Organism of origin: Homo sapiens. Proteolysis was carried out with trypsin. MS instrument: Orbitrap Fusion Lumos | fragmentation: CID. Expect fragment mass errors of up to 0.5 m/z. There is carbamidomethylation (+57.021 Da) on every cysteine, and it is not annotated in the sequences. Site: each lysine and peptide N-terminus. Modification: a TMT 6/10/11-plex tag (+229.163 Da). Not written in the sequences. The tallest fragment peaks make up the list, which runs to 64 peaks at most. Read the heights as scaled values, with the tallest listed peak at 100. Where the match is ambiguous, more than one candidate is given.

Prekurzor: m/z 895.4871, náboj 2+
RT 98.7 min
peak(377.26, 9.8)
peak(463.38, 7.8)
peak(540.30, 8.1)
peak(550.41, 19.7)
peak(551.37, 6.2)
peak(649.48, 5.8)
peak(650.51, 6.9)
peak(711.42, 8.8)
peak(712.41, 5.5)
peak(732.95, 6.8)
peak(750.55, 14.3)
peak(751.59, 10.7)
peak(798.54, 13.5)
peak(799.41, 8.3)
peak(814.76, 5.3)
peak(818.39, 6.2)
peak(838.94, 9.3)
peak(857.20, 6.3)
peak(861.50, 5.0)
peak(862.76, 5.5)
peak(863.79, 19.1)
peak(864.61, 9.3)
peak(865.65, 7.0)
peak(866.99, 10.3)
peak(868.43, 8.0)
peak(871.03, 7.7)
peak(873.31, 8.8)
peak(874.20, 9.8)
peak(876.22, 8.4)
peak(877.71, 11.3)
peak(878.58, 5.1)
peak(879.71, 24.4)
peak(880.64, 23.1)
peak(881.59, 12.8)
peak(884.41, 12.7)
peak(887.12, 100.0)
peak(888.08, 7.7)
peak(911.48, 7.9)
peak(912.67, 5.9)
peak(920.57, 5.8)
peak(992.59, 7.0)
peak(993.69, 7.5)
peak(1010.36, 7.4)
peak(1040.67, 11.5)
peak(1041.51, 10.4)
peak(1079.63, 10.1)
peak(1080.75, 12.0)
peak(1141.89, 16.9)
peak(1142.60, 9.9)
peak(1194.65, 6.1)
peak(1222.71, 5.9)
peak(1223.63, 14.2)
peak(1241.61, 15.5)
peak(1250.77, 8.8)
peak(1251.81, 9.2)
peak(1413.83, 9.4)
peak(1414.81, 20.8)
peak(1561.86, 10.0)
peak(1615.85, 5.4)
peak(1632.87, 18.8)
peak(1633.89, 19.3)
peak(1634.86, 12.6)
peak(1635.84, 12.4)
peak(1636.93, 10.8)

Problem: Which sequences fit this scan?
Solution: {"FYGNSLETVSSK": 0.99}

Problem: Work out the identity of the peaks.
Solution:
463.38 → y2
550.41 → y3
649.48 → y4
750.55 → y5
879.71 → y6
992.59 → y7
1079.63 → y8
1250.77 → y10
1413.83 → y11
377.26 → b1
711.42 → b4
798.54 → b5
911.48 → b6
1040.67 → b7
1414.81 → b11
861.50 → y6-H2O
1222.71 → b9-H2O
1223.63 → b9-NH3
540.30 → b2 or y8++
551.37 → y3 13C
799.41 → b5 13C